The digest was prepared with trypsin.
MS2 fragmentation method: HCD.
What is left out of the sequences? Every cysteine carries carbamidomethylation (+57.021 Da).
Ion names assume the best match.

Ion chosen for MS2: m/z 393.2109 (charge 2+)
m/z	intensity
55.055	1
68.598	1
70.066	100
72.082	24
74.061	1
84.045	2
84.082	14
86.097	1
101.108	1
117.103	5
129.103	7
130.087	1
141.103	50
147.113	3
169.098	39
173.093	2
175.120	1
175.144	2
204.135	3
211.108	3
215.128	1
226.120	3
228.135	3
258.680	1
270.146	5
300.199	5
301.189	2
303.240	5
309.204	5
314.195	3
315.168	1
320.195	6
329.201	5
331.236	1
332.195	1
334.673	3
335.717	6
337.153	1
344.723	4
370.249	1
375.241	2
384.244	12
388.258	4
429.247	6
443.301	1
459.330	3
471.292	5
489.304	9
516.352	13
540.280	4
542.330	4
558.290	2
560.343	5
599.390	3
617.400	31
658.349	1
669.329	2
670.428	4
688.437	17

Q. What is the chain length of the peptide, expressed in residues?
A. The peptide is 7 residues long.

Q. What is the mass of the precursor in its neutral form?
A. Result 784.407 Da; calc: (m/z − 1.00728) × 2.

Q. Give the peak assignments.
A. 147.113 y1, 204.135 y2, 332.195 y3, 429.247 y4, 215.128 y4^2+, 558.290 y5, 228.135 b2, 129.103 y1-H2O, 130.087 y1-NH3, 315.168 y3-NH3, 540.280 y5-H2O, 669.329 y6-NH3, 334.673 y6-H2O^2+, 211.108 b2-NH3, 70.066 immonium P, 72.082 immonium V, 84.045 immonium E-H2O, 84.082 immonium K-NH3, 101.108 immonium K

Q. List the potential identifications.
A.
1) VQEPQGK: 0.99